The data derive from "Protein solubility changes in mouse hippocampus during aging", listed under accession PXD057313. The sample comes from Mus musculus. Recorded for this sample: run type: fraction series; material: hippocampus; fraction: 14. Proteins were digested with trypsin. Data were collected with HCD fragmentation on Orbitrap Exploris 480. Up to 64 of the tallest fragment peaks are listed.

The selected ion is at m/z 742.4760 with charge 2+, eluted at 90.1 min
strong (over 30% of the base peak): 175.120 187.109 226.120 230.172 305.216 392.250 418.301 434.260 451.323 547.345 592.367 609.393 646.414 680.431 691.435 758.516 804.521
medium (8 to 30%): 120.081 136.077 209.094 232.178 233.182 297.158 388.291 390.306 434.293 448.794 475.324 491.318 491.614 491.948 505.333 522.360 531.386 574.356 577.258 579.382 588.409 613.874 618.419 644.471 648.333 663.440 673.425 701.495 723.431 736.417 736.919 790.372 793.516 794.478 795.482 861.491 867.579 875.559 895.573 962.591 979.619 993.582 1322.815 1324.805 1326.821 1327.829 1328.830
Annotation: 451.323 y_1+, 691.435 b_4+, 592.367 b_3+, 305.216 cleaved tag, 392.250 b_1+, 804.521 b_5+, 680.431 y_4+, 609.393 y_3+, 875.559 b_6+, 522.360 y_2+, 793.516 y_5+, 505.333 b_2+, 673.425 b_4-H2O+, 663.440 a_4+, 979.619 y_7+, 574.356 b_3-H2O+, 962.591 b_7+, 434.293 y_1-NH3+
Potential peptides:
#1 [TMTpro]-SLSVIASAK[TMTpro], confident
Modified residues: a TMTpro tag on the N-terminus and a TMTpro tag on K9
Molecular formula: C54[13C]14H120N12[15N]4O19
Precursor error: +7.3 ppm
Explained intensity: 34%
Backbone bonds with an ion: 8 of 8
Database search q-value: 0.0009
Protein's organism: Mus musculus
Observed mass: 1482.937 Da